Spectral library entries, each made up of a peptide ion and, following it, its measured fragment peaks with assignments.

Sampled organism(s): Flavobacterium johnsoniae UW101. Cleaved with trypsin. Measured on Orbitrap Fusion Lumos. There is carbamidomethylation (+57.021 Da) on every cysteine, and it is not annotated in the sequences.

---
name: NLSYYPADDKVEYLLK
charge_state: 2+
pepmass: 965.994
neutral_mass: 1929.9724
mz_values: [155.118,169.097,178.208,183.113,200.139,211.108,223.108,228.134,229.119,242.186,251.103,256.129,260.197,277.155,278.113,279.146,280.129,284.124,293.114,297.156,298.140,299.139,315.167,318.181,327.135,346.177,373.281,374.172,391.196,392.182,399.151,406.197,414.166,415.198,416.179,432.225,433.209,443.193,460.220,478.230,509.237,520.277,527.247,528.208,536.345,578.261,596.270,606.258,608.305,613.300,623.283,626.315,633.360,640.332,641.291,645.852,665.388,690.311,727.381,737.348,739.397,746.449,748.388,755.358,764.456,771.368,772.381,789.380,863.418,868.440,890.427,892.552,900.411,918.422,932.442,977.504,986.485,1003.511,1007.578,1013.495,1031.505,1081.484,1116.593,1122.603,1144.589,1163.606,1193.642,1194.562,1195.574,1272.681,1290.695,1307.653,1308.654,1395.640,1436.738,1445.655,1453.757,1616.816,1617.821,1703.854]
intensity_values: [4,2,3,10,66,11,15,77,3,3,16,3,16,2,7,3,11,7,3,94,4,7,28,4,3,13,5,5,2,4,15,3,4,8,6,3,8,6,28,5,5,3,23,3,13,5,2,2,13,3,3,12,4,4,3,17,14,5,6,3,5,3,3,18,9,5,3,4,3,4,5,11,3,31,2,3,3,5,16,5,41,7,4,8,29,2,12,5,7,6,100,5,7,3,2,2,22,4,7,10]
ion: [null,"int PA",null,null,"a2+","b2-NH3+","int SY-CO","b2+","int VE","y2-H2O+","int SY",null,"y2+","int YL",null,null,null,"int PAD","int EY","b3-H2O+","b3-NH3+","int YY-CO","b3+",null,"int YY",null,"y3+","int VEY-H2O",null,"int VEY","int PADD","int EYL","int SYY",null,null,null,null,null,"b4-H2O+","b4+",null,"int KVEY","int LSYY",null,"y4+",null,null,null,null,"a5+","b5-H2O+","int PADDKV",null,null,"b5+","y11++","y5+",null,"y12++",null,null,"y6-H2O+",null,null,"y6+",null,null,null,null,null,null,"y7+",null,null,null,null,null,null,"y8+",null,null,null,null,"y9+",null,null,"y10+",null,null,"y11-H2O+","y11+",null,null,"b12+","y12-NH3+",null,"y12+","y13+","y13+ isotope","y14+"]
Confidence: almost certain, 99%

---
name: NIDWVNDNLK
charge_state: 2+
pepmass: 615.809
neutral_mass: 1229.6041
mz_values: [118.118,120.081,129.102,130.362,136.076,141.102,147.113,155.117,159.092,169.098,183.113,200.139,200.150,218.150,228.134,230.078,256.897,274.119,302.113,310.073,318.978,326.135,343.161,344.120,361.226,374.241,379.872,401.183,429.291,472.241,489.266,506.229,603.310,702.379,779.400,790.051,862.421,888.458,942.460,961.496,986.463,1003.484,1027.107,1061.538,1127.566]
intensity_values: [3,5,9,3,5,10,6,10,7,4,13,100,5,4,21,5,4,4,11,4,4,5,13,5,4,10,5,5,5,6,7,6,22,28,6,5,6,24,5,5,5,58,5,6,5]
ion: [null,null,"y1-H2O+",null,null,null,"y1+",null,"immonium W",null,null,"a2+",null,null,"b2+","int ND",null,"int DW-CO","int DW",null,null,"b3-NH3+","b3+","int NDN",null,"y3+",null,"int DWV",null,"y4-NH3+","y4+",null,"y5+","y6+",null,null,null,"y7+",null,null,"y8-NH3+","y8+",null,null,null]
Confidence: almost certain, 99%

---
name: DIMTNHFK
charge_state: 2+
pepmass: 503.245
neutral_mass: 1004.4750
mz_values: [101.071,104.052,110.067,110.071,120.081,129.102,130.086,136.076,141.102,147.113,156.077,156.102,157.133,159.092,166.098,175.119,183.113,183.150,185.092,195.088,201.123,212.119,215.114,217.137,224.114,227.118,227.140,229.118,233.095,235.083,239.114,252.110,255.113,257.139,258.145,275.209,285.135,292.104,294.181,302.099,302.146,336.131,353.157,354.140,380.185,389.190,399.179,431.240,438.192,449.214,456.203,458.261,465.716,474.719,484.198,485.713,485.751,494.717,500.226,528.258,545.284,579.269,586.248,595.299,601.390,603.271,611.293,613.257,629.304,631.266,635.294,646.331,653.362,689.385,710.325,712.313,729.486,742.336,747.400,750.318,759.360,760.349,777.371,811.375,821.356,844.513,851.366,861.351,900.432,1005.968]
intensity_values: [1,8,2,31,3,10,3,6,4,7,1,3,2,1,2,2,3,1,1,2,100,1,2,1,1,1,1,18,2,1,5,2,3,1,1,1,4,1,7,1,5,2,5,1,2,5,2,9,2,4,8,2,2,1,6,6,2,6,2,2,5,1,1,4,2,4,2,1,4,7,8,21,1,4,3,1,2,3,1,4,4,9,47,7,1,2,6,5,1,1]
ion: [null,"immonium M",null,"immonium H","immonium F","y1-H2O+","y1-NH3+",null,null,"y1+",null,null,null,null,null,null,null,null,null,null,"a2+",null,null,null,"int NH-CO",null,null,"b2+","int MT",null,null,"int NH",null,"int HF-CO",null,null,"int HF",null,"y2+",null,null,null,"int TNH",null,"y6-H2O++","y6++","int NHF","y3+",null,null,null,null,null,null,"int MTNH",null,null,null,"int TNHF","y4-NH3+","y4+",null,null,null,null,null,null,null,"y5-NH3+",null,null,"y5+",null,null,null,"b6+",null,null,null,null,"y6-H2O+","y6-NH3+","y6+",null,null,null,null,null,null,null]
Confidence: almost certain, 99%

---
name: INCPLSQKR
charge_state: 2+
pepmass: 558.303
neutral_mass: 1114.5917
mz_values: [108.347,110.071,124.523,128.983,128.989,129.102,132.077,133.043,138.087,143.082,147.113,161.937,173.092,175.119,178.218,180.114,201.125,211.108,216.534,228.134,241.061,245.161,273.056,275.081,342.132,348.120,364.725,371.175,388.165,400.132,404.228,412.217,421.753,435.732,436.228,438.250,444.741,501.760,518.304,594.440,631.390,654.321,690.320,711.411,728.442,767.405,803.405,843.312,888.473,1002.520,1013.487]
intensity_values: [2,6,4,4,3,19,6,11,3,3,14,3,5,16,5,4,5,5,4,22,8,5,4,5,4,5,7,5,9,4,5,5,4,5,6,5,19,9,9,5,13,10,10,6,100,10,5,5,32,11,7]
ion: [null,null,null,null,null,null,null,"immonium C(cam)",null,null,null,null,null,"y1+",null,null,"int LS","b2-NH3+",null,"b2+",null,null,null,"int NC",null,null,"y6++","int CPL","b3+",null,null,null,null,"y7-H2O++","y7-NH3++",null,"y7++","y8++","y4+",null,"y5+",null,null,"y6-NH3+","y6+",null,null,null,"y7+","y8+",null]
Confidence: almost certain, 99%